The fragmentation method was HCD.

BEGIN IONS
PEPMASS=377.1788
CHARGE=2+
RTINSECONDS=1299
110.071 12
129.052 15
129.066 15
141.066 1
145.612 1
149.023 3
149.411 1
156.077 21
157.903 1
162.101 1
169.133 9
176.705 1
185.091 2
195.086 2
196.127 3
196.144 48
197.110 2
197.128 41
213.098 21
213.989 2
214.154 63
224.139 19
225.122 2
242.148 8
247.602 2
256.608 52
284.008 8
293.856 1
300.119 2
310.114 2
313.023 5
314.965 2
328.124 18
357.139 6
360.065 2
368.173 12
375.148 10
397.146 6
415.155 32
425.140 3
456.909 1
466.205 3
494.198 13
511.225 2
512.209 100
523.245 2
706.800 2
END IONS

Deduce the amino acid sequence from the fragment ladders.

The uncharged mass of the precursor at m/z 377.1788 (2+) is 752.343 Da.

The y ions, taken from the C-terminus, build up from water plus a proton (19.018):
y1 156.077: +137.059 = H
y2 213.098: +57.021 = G
y3 328.124: +115.026 = D
y4 415.155: +87.031 = S
y5 512.209: +97.054 = P
Delta (MH+ - last y): 241.14 = perhaps L/I + Q (order unknown)

What the steps support is <241.14>PSDGH; they leave the rest open.

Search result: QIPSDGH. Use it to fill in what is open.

QI weighs 241.143, for the gap of 241.14.
Whole peptide: calculated 752.345 Da, measured 752.343.

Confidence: 0.99
Annotation: y5 = 512.209, a2 = 214.154, y5++ = 256.608, y4 = 415.155, y1 = 156.077, y2 = 213.098, b2-H2O = 224.139, y3 = 328.124, y5-H2O = 494.198, H immonium = 110.071, p-H2O++ = 368.173, b2 = 242.148, y4-H2O = 397.146, internal-PSDG = 357.139, b2-NH3 = 225.122, y2-H2O = 195.086, y3-H2O = 310.114, internal-PS = 185.091, b5-H2O = 523.245, internal-PSD = 300.119, y5-H2O++ = 247.602